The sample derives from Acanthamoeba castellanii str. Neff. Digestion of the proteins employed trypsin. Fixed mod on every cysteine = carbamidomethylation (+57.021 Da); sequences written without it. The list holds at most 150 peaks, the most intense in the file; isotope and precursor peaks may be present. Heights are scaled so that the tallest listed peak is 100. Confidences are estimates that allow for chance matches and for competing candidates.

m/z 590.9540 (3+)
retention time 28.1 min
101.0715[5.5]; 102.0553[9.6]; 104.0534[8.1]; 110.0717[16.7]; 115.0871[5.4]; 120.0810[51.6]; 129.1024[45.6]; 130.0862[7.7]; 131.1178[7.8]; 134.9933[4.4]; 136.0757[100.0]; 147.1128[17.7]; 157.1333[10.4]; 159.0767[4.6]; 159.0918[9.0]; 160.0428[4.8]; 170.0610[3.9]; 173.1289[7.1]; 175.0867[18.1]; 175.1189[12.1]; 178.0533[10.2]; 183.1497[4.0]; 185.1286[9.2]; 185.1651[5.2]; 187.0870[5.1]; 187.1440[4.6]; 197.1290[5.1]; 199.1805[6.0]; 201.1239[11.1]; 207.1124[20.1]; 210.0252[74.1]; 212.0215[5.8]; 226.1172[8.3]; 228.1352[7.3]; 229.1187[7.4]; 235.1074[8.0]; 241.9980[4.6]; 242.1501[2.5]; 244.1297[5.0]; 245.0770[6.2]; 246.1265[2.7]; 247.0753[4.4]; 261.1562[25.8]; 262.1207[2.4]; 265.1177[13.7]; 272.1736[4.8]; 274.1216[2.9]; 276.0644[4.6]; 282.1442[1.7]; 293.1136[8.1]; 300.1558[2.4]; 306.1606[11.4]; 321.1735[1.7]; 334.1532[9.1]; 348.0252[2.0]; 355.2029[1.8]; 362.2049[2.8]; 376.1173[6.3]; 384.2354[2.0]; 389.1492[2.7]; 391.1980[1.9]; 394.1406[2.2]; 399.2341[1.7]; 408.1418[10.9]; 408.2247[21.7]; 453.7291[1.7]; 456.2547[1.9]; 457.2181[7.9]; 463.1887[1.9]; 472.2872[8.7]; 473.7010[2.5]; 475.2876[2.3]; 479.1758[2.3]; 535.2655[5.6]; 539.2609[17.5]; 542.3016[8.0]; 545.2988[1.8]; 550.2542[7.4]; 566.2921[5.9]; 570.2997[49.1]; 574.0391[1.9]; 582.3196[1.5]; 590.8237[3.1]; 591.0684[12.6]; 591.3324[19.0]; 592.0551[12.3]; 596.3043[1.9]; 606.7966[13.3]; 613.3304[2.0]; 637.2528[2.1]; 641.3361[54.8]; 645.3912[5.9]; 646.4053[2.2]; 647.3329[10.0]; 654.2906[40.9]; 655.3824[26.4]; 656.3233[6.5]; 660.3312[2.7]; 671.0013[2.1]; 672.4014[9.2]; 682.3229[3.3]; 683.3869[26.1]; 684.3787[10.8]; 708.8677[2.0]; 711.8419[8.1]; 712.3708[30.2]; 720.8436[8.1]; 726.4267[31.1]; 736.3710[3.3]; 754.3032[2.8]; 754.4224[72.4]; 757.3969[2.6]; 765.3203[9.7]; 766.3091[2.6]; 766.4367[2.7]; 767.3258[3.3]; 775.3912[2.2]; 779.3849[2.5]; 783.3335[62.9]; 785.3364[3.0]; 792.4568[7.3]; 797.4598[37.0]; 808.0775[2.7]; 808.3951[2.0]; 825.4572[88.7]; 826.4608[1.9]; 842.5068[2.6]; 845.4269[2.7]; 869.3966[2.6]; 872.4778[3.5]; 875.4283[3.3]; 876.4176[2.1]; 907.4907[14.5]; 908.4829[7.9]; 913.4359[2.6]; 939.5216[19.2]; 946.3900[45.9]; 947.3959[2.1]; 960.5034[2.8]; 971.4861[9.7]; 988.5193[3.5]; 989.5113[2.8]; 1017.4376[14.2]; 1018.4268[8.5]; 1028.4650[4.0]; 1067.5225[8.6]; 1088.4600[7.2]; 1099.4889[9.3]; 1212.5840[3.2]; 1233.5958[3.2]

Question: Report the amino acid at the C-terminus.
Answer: Lysine, written K.

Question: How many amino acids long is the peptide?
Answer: Residues: 15.

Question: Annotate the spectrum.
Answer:
147.1128 y1
261.1562 y2
408.2247 y3
539.2609 y4
654.2906 y5
783.3335 y6
946.3900 y7
473.7010 y7++
1017.4376 y8
1088.4600 y9
228.1352 b2
384.2354 b3
570.2997 b5
683.3869 b6
754.4224 b7
825.4572 b8
988.5193 b9
682.3229 b12++
129.1024 y1-H2O
130.0862 y1-NH3
244.1297 y2-NH3
391.1980 y3-NH3
765.3203 y6-H2O
766.3091 y6-NH3
971.4861 b9-NH3
542.3016 a5
726.4267 a7
797.4598 a8
157.1333 int(LA-CO)
185.1286 int(LA)
207.1124 int(AY-CO)
235.1074 int(AY)
245.0770 int(ED)
247.0753 int(DM)
262.1207 int(FN)
265.1177 int(YE-CO)
282.1442 int(GEL-H2O)
293.1136 int(YE)
300.1558 int(GEL)
376.1173 int(EDM)
394.1406 int(DMF)
408.1418 int(YED)
456.2547 int(RGEL)
457.2181 int(NRGE)
479.1758 int(AYED)
102.0553 E immonium
104.0534 M immonium
120.0810 F immonium
136.0757 Y immonium
826.4608 b8 M+1
947.3959 y7 M+1

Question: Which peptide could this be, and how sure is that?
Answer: INRGELAAYEDMFNK
Assignment confidence: 0.99